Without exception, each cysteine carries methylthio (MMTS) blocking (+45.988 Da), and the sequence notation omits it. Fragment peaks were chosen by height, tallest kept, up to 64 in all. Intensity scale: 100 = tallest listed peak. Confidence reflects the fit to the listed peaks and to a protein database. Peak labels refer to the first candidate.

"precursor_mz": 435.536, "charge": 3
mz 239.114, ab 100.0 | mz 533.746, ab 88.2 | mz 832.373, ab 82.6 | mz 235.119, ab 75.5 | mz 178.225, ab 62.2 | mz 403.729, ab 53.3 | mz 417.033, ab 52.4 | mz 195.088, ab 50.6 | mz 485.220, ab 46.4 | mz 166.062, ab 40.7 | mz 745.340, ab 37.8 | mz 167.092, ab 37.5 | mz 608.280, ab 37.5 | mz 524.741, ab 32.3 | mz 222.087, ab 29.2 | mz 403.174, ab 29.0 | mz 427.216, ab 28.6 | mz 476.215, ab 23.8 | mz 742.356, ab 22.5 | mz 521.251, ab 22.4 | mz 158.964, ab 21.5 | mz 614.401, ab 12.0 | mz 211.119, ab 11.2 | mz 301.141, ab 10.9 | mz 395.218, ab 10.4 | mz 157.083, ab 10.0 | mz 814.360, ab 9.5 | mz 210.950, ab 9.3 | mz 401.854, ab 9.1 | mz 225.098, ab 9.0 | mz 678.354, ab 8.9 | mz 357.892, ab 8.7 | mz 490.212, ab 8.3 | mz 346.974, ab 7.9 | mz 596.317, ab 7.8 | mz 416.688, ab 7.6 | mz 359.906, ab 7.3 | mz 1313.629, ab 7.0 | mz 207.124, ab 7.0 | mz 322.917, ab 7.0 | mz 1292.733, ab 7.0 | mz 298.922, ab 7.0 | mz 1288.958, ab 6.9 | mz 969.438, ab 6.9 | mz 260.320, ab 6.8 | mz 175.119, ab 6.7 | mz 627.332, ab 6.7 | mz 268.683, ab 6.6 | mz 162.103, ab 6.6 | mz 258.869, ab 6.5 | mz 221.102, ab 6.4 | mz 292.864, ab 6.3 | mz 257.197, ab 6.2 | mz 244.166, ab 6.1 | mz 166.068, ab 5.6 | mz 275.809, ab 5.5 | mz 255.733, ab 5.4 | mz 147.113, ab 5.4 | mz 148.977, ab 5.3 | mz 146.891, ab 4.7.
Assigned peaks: 175.12 [y(1) +R] | 521.25 [y(4) +SMQ] | 608.28 [y(5) +S] | 745.34 [y(6) +H] | 832.37 [y(7) +S] | 416.69 [y(7)²⁺] | 969.44 [y(8) +H] | 485.22 [y(8)²⁺] | 533.75 [y(9)²⁺ +P] | 401.85 [y(10)³⁺ +H] | 239.11 [b(2) +TH] | 814.36 [y(7)-H2O] | 476.22 [y(8)-H2O²⁺] | 524.74 [y(9)-H2O²⁺] | 221.10 [b(2)-H2O] | 211.12 [a(2)] | 207.12 [int(HP-CO)] | 225.10 [int(HS)] | 235.12 [int(HP)]
Candidate: THPHSHSSMQR 99%
Chemical formula: C52H81N21O17S
Cleavages seen: 8 of 10
Taxon: Mus musculus
Measured neutral mass: 1303.586 Da
Residues whose order the peaks leave open: S8-Q10

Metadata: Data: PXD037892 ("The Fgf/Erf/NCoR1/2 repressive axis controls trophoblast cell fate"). The sample analysed here came from Mus musculus. Conditions of this sample: strain: TSGFP trophoblast stem cell line; material: trophoblast stem cells; genotype: Tbl1x-3xFlag overexpression; treatment: PD0325901; dose: 3 µM; extract: anti-FLAG co-immunoprecipitation of nuclear extract, on-bead digest; method: Orbitrap Fusion Lumos. For digestion, trypsin was used. MS/MS fragmentation: HCD.